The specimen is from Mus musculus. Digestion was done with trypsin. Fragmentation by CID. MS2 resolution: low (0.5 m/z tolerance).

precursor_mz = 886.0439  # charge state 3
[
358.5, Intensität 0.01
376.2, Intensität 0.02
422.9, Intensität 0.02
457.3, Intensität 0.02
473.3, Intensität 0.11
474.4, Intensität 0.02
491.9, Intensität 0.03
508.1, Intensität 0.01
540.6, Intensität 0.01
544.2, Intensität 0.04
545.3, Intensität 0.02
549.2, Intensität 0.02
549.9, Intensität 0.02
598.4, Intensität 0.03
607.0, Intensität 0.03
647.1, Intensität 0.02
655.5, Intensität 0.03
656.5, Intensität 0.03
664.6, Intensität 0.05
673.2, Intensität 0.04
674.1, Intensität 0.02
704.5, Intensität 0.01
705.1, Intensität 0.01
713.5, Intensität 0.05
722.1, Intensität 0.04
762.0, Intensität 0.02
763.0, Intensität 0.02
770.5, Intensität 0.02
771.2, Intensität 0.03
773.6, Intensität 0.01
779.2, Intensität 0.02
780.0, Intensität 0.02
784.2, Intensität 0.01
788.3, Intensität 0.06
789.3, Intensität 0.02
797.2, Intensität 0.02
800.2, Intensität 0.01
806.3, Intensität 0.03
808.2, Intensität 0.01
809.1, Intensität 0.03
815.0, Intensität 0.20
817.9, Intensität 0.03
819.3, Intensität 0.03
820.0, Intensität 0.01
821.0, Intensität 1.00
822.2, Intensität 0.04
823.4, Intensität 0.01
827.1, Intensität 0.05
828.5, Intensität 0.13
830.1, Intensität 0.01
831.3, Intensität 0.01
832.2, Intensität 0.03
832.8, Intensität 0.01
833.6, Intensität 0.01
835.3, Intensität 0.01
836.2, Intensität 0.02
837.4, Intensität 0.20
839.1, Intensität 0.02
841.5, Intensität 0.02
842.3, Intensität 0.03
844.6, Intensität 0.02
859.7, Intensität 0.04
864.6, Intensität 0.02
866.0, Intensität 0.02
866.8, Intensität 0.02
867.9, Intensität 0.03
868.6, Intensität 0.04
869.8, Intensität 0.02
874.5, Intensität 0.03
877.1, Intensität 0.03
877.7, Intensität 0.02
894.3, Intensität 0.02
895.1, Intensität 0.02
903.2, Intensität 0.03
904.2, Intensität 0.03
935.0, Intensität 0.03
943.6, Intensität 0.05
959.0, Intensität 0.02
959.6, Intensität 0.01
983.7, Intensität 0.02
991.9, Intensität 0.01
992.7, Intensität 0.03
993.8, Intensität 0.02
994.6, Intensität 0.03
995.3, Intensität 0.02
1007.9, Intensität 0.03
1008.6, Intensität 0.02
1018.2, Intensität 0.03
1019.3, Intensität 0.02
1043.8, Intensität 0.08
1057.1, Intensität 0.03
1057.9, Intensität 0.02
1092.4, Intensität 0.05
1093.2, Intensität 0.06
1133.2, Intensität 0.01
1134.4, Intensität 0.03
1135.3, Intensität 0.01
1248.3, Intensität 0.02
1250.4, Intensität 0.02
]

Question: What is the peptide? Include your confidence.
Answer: (tmt)-K(tmt)QES(ph)S(ph)DDDDDDDEAPK(tmt) (confident, 99%)

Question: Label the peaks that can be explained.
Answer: y2 = 473.3 | y2 isotope = 474.4 | y3 = 544.2 | y3 isotope = 545.3 | y5 = 788.3 | y5 isotope = 789.3 | y12-NH3 2+ = 815.0 | b10-H3PO4 2+ = 828.5 | y6 = 903.2 | b13-H3PO4 2+ = 1007.9 | y7 = 1018.2 | y7 isotope = 1019.3

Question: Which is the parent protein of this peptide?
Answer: Chromodomain-helicase-DNA-binding protein 2 (Chd2, E9PZM4), residues 204 to 219.

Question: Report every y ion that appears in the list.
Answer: y2, y3, y5, y6 and y7.

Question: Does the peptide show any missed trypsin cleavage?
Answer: No cut occurred after K1, so the count is 1.